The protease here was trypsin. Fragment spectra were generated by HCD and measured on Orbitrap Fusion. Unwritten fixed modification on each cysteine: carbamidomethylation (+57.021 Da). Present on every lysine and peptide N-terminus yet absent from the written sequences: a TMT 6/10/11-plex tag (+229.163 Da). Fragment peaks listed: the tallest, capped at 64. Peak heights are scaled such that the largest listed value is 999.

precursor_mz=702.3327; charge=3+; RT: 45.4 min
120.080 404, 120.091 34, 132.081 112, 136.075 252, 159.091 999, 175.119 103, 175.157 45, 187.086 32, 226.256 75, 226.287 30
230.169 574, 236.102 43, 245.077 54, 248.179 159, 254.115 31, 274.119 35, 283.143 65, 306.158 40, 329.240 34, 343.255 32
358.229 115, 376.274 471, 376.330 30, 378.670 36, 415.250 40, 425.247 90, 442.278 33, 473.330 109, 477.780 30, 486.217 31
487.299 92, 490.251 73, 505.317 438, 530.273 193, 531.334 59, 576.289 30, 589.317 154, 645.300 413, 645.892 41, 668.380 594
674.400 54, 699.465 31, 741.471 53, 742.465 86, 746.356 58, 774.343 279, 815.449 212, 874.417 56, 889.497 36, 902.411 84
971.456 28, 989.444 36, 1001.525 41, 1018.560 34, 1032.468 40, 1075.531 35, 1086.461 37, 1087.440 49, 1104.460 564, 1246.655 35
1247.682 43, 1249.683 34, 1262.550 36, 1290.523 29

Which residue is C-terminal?
Lysine [K].

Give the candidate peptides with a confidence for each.
QGDDEQSDWFYEK (0.99)

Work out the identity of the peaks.
Imm-F: 120.08
Imm-Y: 136.08
Imm-W: 159.09
tag ion: 230.17
int(DE): 245.08
b1: 358.23
y1: 376.27
b2: 415.25
y2: 505.32
b3: 530.27
b4: 645.30
y3: 668.38
b5: 774.34
y4: 815.45
b6: 902.41
b7: 989.44
y5: 1001.53
b8-H2O: 1086.46
b8-NH3: 1087.44
b8: 1104.46

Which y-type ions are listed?
y1, y2, y3, y4 and y5.

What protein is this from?
G patch domain-containing protein 2 (GPATCH2, Q9NW75), residues 278 to 290.

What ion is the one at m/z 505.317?
That peak, m/z 505.317, is y2: the last 2 residues (EK), charge 1+.

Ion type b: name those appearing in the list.
b1, b2, b3, b4, b5, b6, b7 and b8.